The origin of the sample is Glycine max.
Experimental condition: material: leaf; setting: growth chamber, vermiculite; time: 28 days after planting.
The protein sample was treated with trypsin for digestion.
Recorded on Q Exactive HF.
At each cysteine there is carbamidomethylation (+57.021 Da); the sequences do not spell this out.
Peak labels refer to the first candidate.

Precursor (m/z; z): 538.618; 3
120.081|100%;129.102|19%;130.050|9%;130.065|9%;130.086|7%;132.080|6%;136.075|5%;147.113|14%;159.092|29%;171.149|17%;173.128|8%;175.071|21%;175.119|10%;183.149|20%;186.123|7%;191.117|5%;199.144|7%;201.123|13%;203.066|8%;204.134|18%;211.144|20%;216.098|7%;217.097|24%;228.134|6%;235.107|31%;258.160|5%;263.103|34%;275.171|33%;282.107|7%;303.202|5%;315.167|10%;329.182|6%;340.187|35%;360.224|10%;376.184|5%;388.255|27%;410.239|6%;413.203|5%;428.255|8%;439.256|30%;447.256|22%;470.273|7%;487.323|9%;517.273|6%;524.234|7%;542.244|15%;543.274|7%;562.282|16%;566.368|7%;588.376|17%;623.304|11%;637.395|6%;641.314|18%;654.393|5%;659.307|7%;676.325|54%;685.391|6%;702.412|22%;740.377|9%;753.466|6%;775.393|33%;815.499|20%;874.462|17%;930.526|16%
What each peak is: 147.113 y1; 303.202 y3; 360.224 y4; 447.256 y5; 562.282 y6; 676.325 y7; 775.393 y8; 874.462 y9; 203.066 b2; 413.203 b4; 542.244 b5; 641.314 b6; 740.377 b7; 129.102 y1-H2O; 130.086 y1-NH3; 282.107 b3-H2O; 524.234 b5-H2O; 623.304 b6-H2O; 175.071 a2; 340.187 internal PLE; 439.256 internal PLEV; 637.395 internal PLEVVV
Peptide call: DSPLEVVVVNDSGGVK
Conf.: very strong
Mods: none
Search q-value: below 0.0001